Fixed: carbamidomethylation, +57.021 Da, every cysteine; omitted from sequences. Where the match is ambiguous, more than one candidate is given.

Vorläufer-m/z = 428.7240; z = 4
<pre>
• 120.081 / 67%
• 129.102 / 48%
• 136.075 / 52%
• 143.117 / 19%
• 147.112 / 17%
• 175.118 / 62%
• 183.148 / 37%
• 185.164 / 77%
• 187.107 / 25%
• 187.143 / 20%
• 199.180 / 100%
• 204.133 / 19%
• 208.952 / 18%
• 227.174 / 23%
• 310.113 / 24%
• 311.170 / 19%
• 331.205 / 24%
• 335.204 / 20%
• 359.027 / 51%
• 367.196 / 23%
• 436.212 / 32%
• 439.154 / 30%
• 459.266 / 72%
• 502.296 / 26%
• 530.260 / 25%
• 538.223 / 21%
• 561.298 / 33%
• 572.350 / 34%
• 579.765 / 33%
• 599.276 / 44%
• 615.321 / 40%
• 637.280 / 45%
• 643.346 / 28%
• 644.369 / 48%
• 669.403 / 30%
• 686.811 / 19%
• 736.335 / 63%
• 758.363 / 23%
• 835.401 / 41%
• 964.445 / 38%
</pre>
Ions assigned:
m/z 175.118: y1
m/z 436.212: y4
m/z 599.276: y5
m/z 736.335: y6
m/z 835.401: y7
m/z 964.445: y8
m/z 579.765: y10++
m/z 637.280: y11++
m/z 686.811: y12++
m/z 227.174: b2
m/z 199.180: a2
m/z 310.113: internal DGH
m/z 439.154: internal DGHE
m/z 136.075: Y immonium
ID: LILVDGHEVHYSSSR
ID confidence: firm
PTMs: none | Elemental formula: C75H118N22O24 | Bond coverage: 10 of 14 | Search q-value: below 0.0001 | Source protein: Uncharacterized protein (PHATRDRAFT_40158, B7GAM6) | Location: 76-90 | Taxon: Phaeodactylum tricornutum | Observed mass: 1710.867 Da
Probably mixed in: VDLYYGK, charge 2, m/z 429.22; its peaks: y1 147.112, y2 204.133, y3 367.196, y4 530.260, y5 643.346, y6 758.363

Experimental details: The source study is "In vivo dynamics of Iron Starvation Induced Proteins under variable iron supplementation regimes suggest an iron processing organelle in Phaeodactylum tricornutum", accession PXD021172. Taxon: Phaeodactylum tricornutum. Experimental condition: material: cells. The protein sample was treated with trypsin for digestion. The instrument was Q Exactive Plus.